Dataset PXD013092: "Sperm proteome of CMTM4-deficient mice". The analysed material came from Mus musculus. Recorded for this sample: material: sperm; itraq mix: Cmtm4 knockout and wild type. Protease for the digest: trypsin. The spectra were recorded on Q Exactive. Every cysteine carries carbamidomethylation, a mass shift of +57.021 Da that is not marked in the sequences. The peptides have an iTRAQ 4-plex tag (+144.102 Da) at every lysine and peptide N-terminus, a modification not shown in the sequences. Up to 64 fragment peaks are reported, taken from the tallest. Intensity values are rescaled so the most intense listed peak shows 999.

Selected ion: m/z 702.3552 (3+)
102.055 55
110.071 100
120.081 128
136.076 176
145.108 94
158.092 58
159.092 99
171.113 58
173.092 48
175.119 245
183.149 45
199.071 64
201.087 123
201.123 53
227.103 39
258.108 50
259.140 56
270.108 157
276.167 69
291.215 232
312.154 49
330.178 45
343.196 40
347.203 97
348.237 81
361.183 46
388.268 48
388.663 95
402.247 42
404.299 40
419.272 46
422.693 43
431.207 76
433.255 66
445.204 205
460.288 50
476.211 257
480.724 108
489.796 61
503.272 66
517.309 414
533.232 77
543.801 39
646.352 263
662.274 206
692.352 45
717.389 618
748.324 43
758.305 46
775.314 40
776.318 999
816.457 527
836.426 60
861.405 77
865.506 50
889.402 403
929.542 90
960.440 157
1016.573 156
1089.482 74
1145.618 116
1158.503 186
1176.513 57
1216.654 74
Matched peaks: 175.12 y1 +R, 276.17 y2 +T, 347.20 y3 +A, 460.29 y4 +L, 517.31 y5 +G, 646.35 y6 +E, 717.39 y7 +A, 816.46 y8 +V, 929.54 y9 +L, 1016.57 y10 +S, 1145.62 y11 +E, 1216.65 y12 +A, 361.18 b2 +DT, 158.09 y1-NH3, 259.14 y2-NH3, 330.18 y3-NH3, 758.31 b6-NH3, 1158.50 b10-NH3, 258.11 AEG internal, 343.20 GLAT internal, 102.06 imm. E, 145.11 tag ion
Call: DTNGENIAESLVAEGLATR as its M+1 isotope
Confidence: 0.90
Modified residues: only the fixed ones
Molecular formula: C84[13C]3H146N25[15N]O34
Calculated mass: 2103.0566 Da
Bond coverage: 13 of 18
Residues whose order the peaks leave open: D1-T2, N3-I7